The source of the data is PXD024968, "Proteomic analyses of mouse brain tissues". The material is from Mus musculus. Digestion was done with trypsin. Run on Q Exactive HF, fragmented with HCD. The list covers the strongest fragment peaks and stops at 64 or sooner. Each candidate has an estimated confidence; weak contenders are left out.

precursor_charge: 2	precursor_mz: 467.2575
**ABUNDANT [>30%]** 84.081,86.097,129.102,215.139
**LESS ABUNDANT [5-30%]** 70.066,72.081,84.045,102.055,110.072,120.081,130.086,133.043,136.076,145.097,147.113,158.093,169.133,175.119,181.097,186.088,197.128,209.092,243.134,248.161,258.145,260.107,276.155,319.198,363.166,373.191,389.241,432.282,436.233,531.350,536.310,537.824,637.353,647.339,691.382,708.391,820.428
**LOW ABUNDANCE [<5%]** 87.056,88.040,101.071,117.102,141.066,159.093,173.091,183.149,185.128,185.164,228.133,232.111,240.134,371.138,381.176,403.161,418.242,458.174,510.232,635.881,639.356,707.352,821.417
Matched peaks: [(72.08, "immonium V"), (84.05, "immonium E-H2O"), (84.08, "immonium K-NH3"), (86.10, "immonium L/I"), (102.06, "immonium E"), (129.10, "y1-H2O"), (130.09, "y1-NH3"), (133.04, "immonium C(cam)"), (145.10, "int(AT-CO)"), (147.11, "y1"), (173.09, "int(AT)"), (185.13, "int(LA)"), (215.14, "a2"), (232.11, "int(C[Carbamidomethyl]V-CO)"), (243.13, "b2"), (248.16, "y2"), (260.11, "int(C[Carbamidomethyl]V)"), (319.20, "y3"), (373.19, "int(C[Carbamidomethyl]VL)"), (403.16, "b3"), (432.28, "y4"), (531.35, "y5"), (691.38, "y6"), (820.43, "y7")]
Candidate sequences:
#1 LEC[Carbamidomethyl]VLATK, high, 99%
PTMs: carbamidomethylation on C3
Monoisotopic mass: 932.5001 Da
Mass error: +0.4 ppm
Explained intensity: 63%
Observed mass: 932.500 Da
Residues the ladder does not order: none